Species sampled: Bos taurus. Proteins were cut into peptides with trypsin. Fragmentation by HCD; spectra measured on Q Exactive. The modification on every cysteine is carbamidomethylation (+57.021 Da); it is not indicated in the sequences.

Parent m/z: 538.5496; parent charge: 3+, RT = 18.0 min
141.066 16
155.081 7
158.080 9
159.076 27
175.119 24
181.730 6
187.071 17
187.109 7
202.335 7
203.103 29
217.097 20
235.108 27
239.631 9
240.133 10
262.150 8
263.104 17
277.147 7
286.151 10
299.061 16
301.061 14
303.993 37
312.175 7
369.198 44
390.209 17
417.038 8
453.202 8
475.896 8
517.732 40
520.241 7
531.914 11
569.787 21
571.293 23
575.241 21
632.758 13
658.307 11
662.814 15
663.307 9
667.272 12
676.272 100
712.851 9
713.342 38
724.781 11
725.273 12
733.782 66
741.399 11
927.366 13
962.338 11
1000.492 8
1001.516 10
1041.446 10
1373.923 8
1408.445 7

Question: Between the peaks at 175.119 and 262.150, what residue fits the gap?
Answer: gap=87.031; residue=serine (S); residue mass=87.032

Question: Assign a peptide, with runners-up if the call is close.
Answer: {"FDSDDERDEN(+0.98)GASR": "95%"}

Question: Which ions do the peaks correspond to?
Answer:
141.066,AS-H2O internal
159.076,AS internal
175.119,y1
235.108,a2
262.150,y2
263.104,b2
286.151,ER internal
390.209,y4
453.202,y8²⁺
517.732,y9²⁺
575.241,y10²⁺
632.758,y11²⁺
667.272,y12-H2O²⁺
676.272,y12²⁺
724.781,y13-H2O²⁺
725.273,y13-NH3²⁺
733.782,y13²⁺
962.338,b8-H2O

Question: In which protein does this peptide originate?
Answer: Lupus La protein homolog (SSB, P10881), residues 364 to 377.